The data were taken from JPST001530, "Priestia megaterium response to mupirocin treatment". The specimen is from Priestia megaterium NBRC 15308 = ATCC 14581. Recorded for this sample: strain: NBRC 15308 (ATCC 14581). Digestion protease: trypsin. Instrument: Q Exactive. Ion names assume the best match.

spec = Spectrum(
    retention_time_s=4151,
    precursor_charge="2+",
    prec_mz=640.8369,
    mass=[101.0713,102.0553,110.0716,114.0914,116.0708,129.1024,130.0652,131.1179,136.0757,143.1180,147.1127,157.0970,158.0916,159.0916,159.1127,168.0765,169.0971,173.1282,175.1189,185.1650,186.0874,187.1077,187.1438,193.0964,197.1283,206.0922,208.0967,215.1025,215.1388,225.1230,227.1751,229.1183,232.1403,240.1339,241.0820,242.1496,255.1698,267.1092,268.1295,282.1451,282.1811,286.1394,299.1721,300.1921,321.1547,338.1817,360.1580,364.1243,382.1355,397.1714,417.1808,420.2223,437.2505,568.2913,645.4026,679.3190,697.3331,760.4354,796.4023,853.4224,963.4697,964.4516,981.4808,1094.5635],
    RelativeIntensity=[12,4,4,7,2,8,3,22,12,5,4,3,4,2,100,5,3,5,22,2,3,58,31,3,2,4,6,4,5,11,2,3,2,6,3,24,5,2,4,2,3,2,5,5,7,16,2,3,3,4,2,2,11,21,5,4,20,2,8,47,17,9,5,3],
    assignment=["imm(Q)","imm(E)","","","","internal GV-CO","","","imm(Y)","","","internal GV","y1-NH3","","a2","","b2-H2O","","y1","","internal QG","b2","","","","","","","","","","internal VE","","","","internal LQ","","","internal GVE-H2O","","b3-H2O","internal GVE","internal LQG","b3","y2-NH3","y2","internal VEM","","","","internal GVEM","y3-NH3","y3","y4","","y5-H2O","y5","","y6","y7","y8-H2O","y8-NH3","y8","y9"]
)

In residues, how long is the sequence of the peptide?
11 amino acid residues.

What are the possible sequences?
SVLQGVEMVYR
Match confidence: 99%

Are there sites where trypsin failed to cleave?
None present.

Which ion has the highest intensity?
That peak, m/z 159.1127, is a2: the first 2 residues (SV), charge 1+, minus CO.